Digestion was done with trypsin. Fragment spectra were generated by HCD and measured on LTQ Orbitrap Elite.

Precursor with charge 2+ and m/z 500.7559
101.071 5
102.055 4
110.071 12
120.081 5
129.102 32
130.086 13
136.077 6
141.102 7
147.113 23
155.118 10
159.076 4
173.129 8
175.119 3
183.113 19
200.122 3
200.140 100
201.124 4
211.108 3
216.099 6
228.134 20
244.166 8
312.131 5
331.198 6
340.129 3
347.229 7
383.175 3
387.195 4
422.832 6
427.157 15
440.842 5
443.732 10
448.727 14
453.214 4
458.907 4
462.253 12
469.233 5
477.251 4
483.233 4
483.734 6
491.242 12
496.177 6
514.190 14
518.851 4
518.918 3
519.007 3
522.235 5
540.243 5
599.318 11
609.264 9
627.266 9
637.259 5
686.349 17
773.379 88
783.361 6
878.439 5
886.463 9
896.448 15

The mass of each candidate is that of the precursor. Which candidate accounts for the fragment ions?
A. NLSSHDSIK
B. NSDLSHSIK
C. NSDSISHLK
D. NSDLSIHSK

The answer is NLSSHDSIK, option A.

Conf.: confident
Annotated peaks: [(110.07, "immonium H"), (129.10, "y1-H2O"), (130.09, "y1-NH3"), (147.11, "y1"), (173.13, "int(LS-CO)"), (183.11, "int(LS-H2O)"), (200.14, "a2"), (201.12, "int(LS)"), (211.11, "b2-NH3"), (228.13, "b2"), (312.13, "int(SSH)"), (347.23, "y3"), (387.20, "y7^2"), (427.16, "int(SSHD)"), (443.73, "y8^2"), (462.25, "y4"), (522.24, "b5-NH3"), (599.32, "y5"), (637.26, "b6-NH3"), (686.35, "y6"), (773.38, "y7"), (886.46, "y8")]